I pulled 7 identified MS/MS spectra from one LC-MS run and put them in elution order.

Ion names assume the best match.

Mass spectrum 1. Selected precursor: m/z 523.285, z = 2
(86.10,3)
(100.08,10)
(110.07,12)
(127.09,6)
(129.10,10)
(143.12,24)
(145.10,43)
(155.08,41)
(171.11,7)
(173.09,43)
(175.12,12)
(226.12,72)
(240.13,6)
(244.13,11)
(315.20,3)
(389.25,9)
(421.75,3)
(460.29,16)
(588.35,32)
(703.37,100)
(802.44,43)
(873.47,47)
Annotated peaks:
* 703.37 = y6
* 226.12 = b3-H2O
* 873.47 = y8
* 802.44 = y7
* 173.09 = b2
* 145.10 = a2
* 155.08 = b2-H2O
* 588.35 = y5
* 143.12 = int AV-CO
* 460.29 = y4
* 175.12 = y1
* 244.13 = b3
* 389.25 = y3
* 171.11 = int AV
* 86.10 = immonium L/I
Proposed sequence: ATAVDQATIR
Reliability: 99%
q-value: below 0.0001
Protein match: HTH-type transcriptional repressor NicR (nicR, Q88FY0)

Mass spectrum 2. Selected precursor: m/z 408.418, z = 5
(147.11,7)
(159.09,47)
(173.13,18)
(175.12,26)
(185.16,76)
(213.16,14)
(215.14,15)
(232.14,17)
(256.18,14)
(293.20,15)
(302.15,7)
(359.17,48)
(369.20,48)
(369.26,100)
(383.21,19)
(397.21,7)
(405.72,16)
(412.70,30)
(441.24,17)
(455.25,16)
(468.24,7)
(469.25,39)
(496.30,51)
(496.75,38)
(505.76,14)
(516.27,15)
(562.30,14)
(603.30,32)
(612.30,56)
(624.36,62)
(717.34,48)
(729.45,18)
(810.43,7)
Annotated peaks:
* 359.17 = y6^2
* 717.34 = y6
* 369.20 = y3
* 469.25 = b8^2
* 603.30 = y5
* 412.70 = b7^2
* 175.12 = y1
* 441.24 = b12^3
* 232.14 = y2
* 516.27 = y4
* 302.15 = b3
Proposed sequence: FGPQKHEIIATVNSFHGR
Reliability: 99%
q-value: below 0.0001
Protein match: Acetylornithine aminotransferase (argD, P59319)

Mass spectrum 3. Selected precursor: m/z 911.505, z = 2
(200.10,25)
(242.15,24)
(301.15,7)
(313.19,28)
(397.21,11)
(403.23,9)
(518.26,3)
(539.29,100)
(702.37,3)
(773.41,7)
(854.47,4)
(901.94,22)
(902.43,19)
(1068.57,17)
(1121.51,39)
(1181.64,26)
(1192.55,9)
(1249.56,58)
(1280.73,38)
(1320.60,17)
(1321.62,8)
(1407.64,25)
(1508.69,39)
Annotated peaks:
* 539.29 = y5
* 1280.73 = y12
* 1181.64 = y11
* 242.15 = b2
* 1068.57 = y10
* 301.15 = int NSV
* 854.47 = y8
Proposed sequence: LQNSVVIDVTTIPHTGK
Reliability: 90%
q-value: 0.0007
Protein match: Transcription elongation factor GreA (greA, Q88DU7)
Probably co-isolated: QAITSAGAGC(+57.02)MAALDVER, charge 2, m/z 910.93; its peaks: b2 200.10, b3 313.19, y3 403.23, y4 518.26, y6 702.37, y7 773.41, y10 1121.51, y11 1192.55, y12 1249.56, y13 1320.60, y14 1407.64, y15 1508.69

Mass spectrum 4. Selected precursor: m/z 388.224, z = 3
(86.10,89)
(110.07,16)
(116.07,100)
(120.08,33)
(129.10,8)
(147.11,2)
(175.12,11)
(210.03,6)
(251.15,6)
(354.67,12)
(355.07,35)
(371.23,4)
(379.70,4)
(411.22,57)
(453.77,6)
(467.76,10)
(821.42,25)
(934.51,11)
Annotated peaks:
* 116.07 = y1
* 86.10 = immonium L/I
* 411.22 = b7^2
* 821.42 = b7
* 110.07 = immonium H
* 934.51 = b8
* 467.76 = b8^2
* 251.15 = b2
Proposed sequence: LHGRLEDLLP
Reliability: 90%
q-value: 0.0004
Protein match: Phosphate acyltransferase (plsX, Q88LL8)

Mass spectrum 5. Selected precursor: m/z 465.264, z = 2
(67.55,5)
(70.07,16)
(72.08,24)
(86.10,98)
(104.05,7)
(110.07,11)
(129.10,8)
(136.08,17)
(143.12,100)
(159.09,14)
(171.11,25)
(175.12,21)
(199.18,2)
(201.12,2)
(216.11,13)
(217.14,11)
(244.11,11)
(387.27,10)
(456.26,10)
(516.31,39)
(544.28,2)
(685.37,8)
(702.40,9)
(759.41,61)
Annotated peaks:
* 143.12 = a2
* 86.10 = immonium L/I
* 759.41 = y6
* 516.31 = y4
* 171.11 = b2
* 72.08 = immonium V
* 175.12 = y1
* 159.09 = immonium W
* 216.11 = int GW-CO
* 244.11 = int GW
* 456.26 = p-H2O^2
* 387.27 = y3
* 702.40 = y5
* 685.37 = y5-NH3
Proposed sequence: GLGWEIVR
Reliability: 99%
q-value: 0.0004
Protein match: DNA helicase-related protein (PP_3691, Q88GN0)

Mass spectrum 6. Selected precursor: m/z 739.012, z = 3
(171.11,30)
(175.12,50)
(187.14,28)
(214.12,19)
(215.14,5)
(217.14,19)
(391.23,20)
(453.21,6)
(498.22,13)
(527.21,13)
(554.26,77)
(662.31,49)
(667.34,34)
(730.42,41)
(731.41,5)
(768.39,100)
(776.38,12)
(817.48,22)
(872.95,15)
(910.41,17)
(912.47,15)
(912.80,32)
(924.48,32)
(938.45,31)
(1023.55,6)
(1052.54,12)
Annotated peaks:
* 768.39 = y6
* 554.26 = y4
* 175.12 = y1
* 667.34 = y5
* 924.48 = y8
* 171.11 = int LG
* 187.14 = int TI-CO
* 217.14 = a2
* 498.22 = int PLGDD
* 453.21 = y3
* 215.14 = int TI
Proposed sequence: MLDASFPLGDDEGVTITYDR
Reliability: 90%
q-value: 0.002
Protein match: RNA polymerase-associated protein RapA (rapA, Q88NR0)

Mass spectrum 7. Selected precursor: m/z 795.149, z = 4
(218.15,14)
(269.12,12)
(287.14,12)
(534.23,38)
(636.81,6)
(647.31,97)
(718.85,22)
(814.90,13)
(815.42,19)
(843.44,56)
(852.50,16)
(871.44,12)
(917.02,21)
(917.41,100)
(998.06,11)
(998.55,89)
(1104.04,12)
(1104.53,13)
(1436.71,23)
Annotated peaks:
* 917.41 = y9
* 647.31 = b5
* 843.44 = b7
* 534.23 = b4
* 1436.71 = y13
* 718.85 = y13^2
* 218.15 = y2
* 814.90 = b14^2
* 1104.04 = y20^2
* 871.44 = b15^2
* 636.81 = b11^2
Proposed sequence: DRFDIPVKDADLENLPFFKPEEGSAEAK
Reliability: 90%
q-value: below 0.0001
Protein match: Pyruvate dehydrogenase E1 component (aceE, Q88QZ5)

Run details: Sample source (organism): Pseudomonas putida KT2440. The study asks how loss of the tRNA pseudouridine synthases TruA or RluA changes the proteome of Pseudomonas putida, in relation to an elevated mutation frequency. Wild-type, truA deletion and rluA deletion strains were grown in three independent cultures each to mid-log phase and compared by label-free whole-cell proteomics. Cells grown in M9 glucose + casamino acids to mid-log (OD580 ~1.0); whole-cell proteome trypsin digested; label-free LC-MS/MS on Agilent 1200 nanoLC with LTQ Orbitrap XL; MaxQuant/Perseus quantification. The sample: strain: PaW85 (KT2440 isogenic); material: whole cells; genotype: wild type; medium: M9 glucose + casamino acids; time: mid-log phase. The digesting enzyme was trypsin. Acquisition was done on LTQ Orbitrap XL.